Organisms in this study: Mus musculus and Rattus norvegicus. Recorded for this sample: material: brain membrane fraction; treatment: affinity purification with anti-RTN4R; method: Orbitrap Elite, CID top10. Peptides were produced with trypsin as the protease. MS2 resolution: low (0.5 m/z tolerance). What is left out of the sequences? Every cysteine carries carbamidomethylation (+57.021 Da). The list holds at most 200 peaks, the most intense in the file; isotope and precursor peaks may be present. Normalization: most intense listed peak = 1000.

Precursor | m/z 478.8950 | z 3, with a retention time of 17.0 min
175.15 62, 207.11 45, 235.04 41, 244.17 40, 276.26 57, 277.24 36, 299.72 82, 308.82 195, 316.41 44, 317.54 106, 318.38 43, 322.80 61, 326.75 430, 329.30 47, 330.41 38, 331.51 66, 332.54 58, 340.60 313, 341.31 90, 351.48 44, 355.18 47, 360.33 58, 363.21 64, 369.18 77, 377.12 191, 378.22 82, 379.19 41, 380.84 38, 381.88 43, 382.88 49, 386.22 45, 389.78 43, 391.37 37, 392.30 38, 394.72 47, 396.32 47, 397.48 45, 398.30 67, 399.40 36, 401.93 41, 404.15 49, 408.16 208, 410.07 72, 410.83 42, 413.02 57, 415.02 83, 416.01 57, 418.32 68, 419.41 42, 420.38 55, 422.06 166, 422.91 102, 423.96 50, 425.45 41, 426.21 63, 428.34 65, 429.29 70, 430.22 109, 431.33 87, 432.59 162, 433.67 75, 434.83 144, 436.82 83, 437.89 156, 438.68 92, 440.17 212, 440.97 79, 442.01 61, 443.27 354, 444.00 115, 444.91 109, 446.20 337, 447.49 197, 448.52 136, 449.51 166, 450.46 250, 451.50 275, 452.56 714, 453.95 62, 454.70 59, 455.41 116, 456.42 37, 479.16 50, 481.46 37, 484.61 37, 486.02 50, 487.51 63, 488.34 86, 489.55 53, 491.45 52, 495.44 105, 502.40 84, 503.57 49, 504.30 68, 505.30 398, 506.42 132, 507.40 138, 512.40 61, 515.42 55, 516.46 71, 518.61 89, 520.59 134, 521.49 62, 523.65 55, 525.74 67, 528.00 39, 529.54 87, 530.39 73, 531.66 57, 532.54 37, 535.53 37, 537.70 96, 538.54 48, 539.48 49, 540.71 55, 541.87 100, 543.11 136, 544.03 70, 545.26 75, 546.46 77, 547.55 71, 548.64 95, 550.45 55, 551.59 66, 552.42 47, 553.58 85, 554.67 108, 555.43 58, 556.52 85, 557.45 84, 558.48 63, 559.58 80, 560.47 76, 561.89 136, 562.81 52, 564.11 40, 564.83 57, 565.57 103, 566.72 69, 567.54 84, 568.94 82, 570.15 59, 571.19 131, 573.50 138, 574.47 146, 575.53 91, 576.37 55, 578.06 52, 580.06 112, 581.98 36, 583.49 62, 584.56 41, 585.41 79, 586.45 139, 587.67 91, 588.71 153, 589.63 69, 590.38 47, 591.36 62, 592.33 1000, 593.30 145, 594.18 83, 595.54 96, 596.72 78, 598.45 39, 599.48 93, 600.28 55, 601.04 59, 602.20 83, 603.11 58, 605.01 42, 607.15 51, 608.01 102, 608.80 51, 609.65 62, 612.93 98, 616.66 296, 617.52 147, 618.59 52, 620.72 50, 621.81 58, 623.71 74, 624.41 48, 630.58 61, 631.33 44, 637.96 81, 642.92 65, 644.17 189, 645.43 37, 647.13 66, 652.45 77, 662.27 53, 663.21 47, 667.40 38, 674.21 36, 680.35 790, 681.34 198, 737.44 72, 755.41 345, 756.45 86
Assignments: 505.30 y4, 592.33 y5 +S, 755.41 y6 +Y, 495.44 y8++ +PH, 573.50 y9++ +R, 446.20 b4, 680.35 b6 +PH, 340.60 b6++, 506.42 y4 isotope, 593.30 y5 isotope, 681.34 b6 isotope, 756.45 y6 isotope
Candidate sequences: {"[+27.9949]-SSSRPHYSQTTR": 0.80, "none of these": 0.20}
Measured neutral mass: 1433.663 Da